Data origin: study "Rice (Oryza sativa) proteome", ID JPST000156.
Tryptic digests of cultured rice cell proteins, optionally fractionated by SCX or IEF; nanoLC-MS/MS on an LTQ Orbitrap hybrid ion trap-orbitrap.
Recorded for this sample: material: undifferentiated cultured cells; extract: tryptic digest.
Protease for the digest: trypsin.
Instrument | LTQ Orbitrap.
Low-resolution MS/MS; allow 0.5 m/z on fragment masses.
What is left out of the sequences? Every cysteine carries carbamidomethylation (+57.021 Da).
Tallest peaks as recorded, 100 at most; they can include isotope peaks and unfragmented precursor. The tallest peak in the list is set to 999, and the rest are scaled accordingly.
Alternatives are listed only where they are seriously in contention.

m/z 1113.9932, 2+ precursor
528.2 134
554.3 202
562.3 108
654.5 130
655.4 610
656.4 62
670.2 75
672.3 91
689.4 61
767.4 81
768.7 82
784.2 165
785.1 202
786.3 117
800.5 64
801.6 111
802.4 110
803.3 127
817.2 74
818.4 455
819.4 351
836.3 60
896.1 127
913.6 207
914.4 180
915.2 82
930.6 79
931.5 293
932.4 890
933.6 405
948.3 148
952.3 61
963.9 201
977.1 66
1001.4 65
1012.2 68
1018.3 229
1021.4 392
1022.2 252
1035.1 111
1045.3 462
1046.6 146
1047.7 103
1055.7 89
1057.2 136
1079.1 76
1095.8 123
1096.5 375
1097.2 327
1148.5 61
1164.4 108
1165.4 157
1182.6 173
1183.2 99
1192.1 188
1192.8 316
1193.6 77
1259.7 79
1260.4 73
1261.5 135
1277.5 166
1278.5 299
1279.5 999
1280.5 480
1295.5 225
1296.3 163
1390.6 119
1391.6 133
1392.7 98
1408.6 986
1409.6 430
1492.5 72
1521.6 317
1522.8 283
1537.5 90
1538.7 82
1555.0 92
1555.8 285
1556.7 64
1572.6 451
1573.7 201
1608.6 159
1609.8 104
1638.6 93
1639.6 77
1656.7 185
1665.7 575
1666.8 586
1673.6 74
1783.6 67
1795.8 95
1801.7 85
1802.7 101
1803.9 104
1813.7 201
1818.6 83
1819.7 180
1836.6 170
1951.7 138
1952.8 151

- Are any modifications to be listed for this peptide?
  Modifications to report: none.

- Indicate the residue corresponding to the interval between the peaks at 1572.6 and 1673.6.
  The gap is 101.0, which matches threonine (T), residue mass 101.0.

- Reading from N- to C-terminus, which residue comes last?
  Lysine, symbol K.

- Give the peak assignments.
  y4 at 554.3; y5 at 655.4; y6 at 818.4; y7 at 932.4; y8 at 1045.3; y9 at 1192.8; y10 at 1279.5; y11 at 1408.6; y12 at 1521.6; y13 at 1608.6; y14 at 1665.7; y16++ at 963.9; y17++ at 1021.4; b5 at 562.3; b9 at 948.3; b11 at 1182.6; b12 at 1295.5; b14 at 1572.6; b15 at 1673.6; b16 at 1836.6; b17 at 1951.7; y6-H2O at 800.5; y10-H2O at 1261.5; y11-H2O at 1390.6; y15-NH3 at 1795.8; b7-NH3 at 689.4; b9-H2O at 930.6; b10-NH3 at 1018.3; b11-H2O at 1164.4; b11-NH3 at 1165.4; b12-H2O at 1277.5; b12-NH3 at 1278.5; b15-NH3 at 1656.7; b16-NH3 at 1819.7; b13-H2O or y11-NH3 at 1391.6; y5 iso1 at 656.4; y7 iso1 at 933.6; y10 iso1 at 1280.5; b12 iso1 at 1296.3; y12 iso1 at 1522.8; b14 iso1 at 1573.7; y14 iso1 at 1666.8; b17 iso1 at 1952.8

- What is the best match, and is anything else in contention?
  DANNFGSLESFLNYTYDEK (99%)

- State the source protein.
  OSJNBa0053K19.25 protein (OsJ_16233, Q7XPP8), residues 2451 to 2469 (not unique: other genes encoding it, 1).

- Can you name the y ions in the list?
  y4, y5, y6, y7, y8, y9, y10, y11, y12, y13, y14, y16 and y17.

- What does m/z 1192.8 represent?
  mz=1192.8; ion=y9; description=the last 9 residues (FLNYTYDEK), charge 1+

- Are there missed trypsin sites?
  None were missed.